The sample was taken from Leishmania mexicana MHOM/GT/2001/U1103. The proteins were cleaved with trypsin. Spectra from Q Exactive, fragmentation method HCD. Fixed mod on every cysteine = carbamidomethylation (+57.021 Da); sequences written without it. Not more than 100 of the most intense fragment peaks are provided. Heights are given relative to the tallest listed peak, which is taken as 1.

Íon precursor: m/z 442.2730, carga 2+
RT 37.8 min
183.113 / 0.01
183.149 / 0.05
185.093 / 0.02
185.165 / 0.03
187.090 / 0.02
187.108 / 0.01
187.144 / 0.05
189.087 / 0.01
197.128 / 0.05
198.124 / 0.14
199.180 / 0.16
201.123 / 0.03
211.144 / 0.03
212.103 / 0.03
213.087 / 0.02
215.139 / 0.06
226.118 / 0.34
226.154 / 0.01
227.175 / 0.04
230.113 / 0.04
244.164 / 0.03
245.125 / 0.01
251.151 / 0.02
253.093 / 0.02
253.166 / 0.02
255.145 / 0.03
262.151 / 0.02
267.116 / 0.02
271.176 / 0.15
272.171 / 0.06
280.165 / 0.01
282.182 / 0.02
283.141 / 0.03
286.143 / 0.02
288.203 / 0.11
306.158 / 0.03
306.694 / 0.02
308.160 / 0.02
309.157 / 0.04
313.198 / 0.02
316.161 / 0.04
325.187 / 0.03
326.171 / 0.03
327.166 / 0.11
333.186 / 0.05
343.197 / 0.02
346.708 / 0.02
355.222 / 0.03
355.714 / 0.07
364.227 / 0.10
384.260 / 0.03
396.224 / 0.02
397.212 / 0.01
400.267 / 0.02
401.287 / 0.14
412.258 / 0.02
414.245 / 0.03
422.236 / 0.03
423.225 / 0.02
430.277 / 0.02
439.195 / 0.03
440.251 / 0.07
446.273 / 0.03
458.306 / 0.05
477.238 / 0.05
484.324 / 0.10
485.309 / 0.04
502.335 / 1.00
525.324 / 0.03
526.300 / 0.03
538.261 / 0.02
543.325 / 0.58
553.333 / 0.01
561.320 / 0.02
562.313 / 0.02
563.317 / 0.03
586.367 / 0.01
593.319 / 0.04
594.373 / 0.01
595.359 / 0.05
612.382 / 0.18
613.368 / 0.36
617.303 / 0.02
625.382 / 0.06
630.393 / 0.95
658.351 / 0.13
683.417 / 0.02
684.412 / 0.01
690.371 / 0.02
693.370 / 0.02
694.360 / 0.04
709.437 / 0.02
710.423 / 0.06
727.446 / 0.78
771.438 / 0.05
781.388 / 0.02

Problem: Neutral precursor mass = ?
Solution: 882.531 Da. Working: subtract the proton mass 1.00728 from the m/z, then multiply by 2.

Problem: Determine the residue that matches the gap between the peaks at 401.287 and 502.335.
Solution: Delta = 101.048; match: threonine (T) (residue mass 101.048).

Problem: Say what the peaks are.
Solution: y2 +LR (288.203); y3 +L (401.287); y4 +T (502.335); y5 +Q (630.393); y6 +P (727.446); y6²⁺ (364.227); y2-NH3 (271.176); y3-NH3 (384.260); y4-H2O (484.324); y4-NH3 (485.309); y5-H2O (612.382); y5-NH3 (613.368); y5-H2O²⁺ (306.694); y6-NH3 (710.423); y6-H2O²⁺ (355.222); y6-NH3²⁺ (355.714); a3 (226.154); int. TL-CO (187.144); int. VP (197.128); int. PQ-CO (198.124); int. LL-CO (199.180); int. QT-H2O (212.103); int. TL (215.139); int. PQ (226.118); int. LL (227.175); int. QT (230.113); int. PQT-H2O (309.157); int. VPQ (325.187); int. PQT (327.166); int. QTL (343.197); int. PQTL (440.251); int. PQTLL (553.333)

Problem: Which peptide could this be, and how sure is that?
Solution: GVPQTLLR
Posterior probability: 0.99